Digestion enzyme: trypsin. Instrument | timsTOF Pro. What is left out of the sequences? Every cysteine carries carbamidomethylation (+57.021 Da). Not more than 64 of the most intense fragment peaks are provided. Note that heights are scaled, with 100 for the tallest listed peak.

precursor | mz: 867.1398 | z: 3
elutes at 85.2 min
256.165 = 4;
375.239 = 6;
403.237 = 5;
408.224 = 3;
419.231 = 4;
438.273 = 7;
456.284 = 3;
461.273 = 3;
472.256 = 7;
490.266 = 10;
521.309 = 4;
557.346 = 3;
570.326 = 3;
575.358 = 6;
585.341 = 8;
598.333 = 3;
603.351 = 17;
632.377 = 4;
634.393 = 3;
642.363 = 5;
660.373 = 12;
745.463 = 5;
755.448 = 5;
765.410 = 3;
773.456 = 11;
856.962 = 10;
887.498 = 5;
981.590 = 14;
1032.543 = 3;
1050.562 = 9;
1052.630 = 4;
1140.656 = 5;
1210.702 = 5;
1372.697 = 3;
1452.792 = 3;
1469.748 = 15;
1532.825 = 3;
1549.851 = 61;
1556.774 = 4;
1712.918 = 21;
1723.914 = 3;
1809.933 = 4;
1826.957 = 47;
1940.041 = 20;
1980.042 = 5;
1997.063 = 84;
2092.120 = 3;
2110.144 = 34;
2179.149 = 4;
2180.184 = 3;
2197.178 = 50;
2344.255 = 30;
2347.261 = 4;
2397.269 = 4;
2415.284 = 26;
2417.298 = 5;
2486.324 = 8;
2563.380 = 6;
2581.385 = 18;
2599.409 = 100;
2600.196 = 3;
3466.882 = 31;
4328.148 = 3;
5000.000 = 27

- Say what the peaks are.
  408.224 (y4) | 521.309 (y5) | 634.393 (y6) | 981.590 (y9) | 1052.630 (y10) | 1210.702 (y12) | 1452.792 (y14) | 1549.851 (y15) | 1712.918 (y16) | 856.962 (y16^2+) | 1826.957 (y17) | 1940.041 (y18) | 1997.063 (y19) | 2110.144 (y20) | 2197.178 (y21) | 2344.255 (y22) | 2415.284 (y23) | 2486.324 (y24) | 256.165 (b3) | 403.237 (b4) | 490.266 (b5) | 603.351 (b6) | 660.373 (b7) | 773.456 (b8) | 887.498 (b9) | 1050.562 (b10) | 1532.825 (y15-NH3) | 1809.933 (y17-NH3) | 1980.042 (y19-NH3) | 2092.120 (y20-H2O) | 2397.269 (y23-H2O) | 472.256 (b5-H2O) | 585.341 (b6-H2O) | 642.363 (b7-H2O) | 755.448 (b8-H2O) | 1032.543 (b10-H2O) | 1372.697 (b13-NH3) | 375.239 (a4) | 575.358 (a6) | 632.377 (a7) | 745.463 (a8) | 2599.409 (prec) | 419.231 (int AFSL)

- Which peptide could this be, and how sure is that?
  1. LAAFSLGINYPNQASAPHLILGGFK [0.99]

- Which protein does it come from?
  60S acidic ribosomal protein P0 (XAT740_LOCUS59513, A0A816GJJ1, Adineta ricciae), residues 222 to 246 (other genes whose proteins hold it: 2).

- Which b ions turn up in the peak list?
  b3, b4, b5, b6, b7, b8, b9 and b10.